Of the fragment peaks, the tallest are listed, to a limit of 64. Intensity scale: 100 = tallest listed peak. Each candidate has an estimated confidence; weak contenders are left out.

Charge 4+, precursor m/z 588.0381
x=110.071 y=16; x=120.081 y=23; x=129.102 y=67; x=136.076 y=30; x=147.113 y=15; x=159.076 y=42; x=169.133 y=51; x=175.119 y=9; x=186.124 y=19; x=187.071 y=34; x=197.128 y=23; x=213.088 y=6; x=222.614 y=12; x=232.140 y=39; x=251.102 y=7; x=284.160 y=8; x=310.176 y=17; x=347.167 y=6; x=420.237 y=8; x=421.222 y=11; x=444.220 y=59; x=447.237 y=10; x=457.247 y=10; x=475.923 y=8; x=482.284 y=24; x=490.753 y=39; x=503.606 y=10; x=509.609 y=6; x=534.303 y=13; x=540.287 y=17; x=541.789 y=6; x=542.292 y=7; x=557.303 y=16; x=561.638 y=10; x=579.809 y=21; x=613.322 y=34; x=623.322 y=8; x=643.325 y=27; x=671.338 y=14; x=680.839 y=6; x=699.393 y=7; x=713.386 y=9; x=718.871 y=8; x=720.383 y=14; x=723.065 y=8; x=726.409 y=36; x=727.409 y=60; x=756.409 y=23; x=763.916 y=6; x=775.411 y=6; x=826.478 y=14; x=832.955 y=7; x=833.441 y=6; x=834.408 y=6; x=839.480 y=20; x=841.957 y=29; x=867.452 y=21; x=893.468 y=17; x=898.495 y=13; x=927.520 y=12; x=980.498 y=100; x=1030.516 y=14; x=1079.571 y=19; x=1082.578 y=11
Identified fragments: y1 (175.119), y4 (482.284), y5 (613.322), y6 (726.409), y7 (839.480), y10 (1082.578), y10 2+ (541.789), y11 2+ (623.322), y12 2+ (680.839), b2 (187.071), y17-NH3 2+ (980.498), a2 (159.076), imm H (110.071), imm F (120.081), imm Y (136.076), y10 2+ 13C (542.292)
Peptide call: DAADIKNNFDYGGEILMGHLR [0.90]
Mods: none; Molecular formula: C102H157N29O33S; Theoretical neutral mass: 2348.1219 Da; Mass error: +0.6 ppm; Share of listed intensity explained: 32%; Bonds covered: 9 of 20; Observed mass: 2348.123 Da; Order not shown by the fragments: D1-A2, A3-F9, G12-E14, G18-L20

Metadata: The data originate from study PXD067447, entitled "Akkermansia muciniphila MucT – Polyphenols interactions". Sampled organism(s): Akkermansia muciniphila ATCC BAA-835. Sample conditions: strain: MucT (ATCC BAA-835); material: cells; medium: basal medium; treatment: vehicle control; time: 21 h. enzyme=trypsin. The fragmentation method was HCD, and the measurements were made on Orbitrap Exploris 480.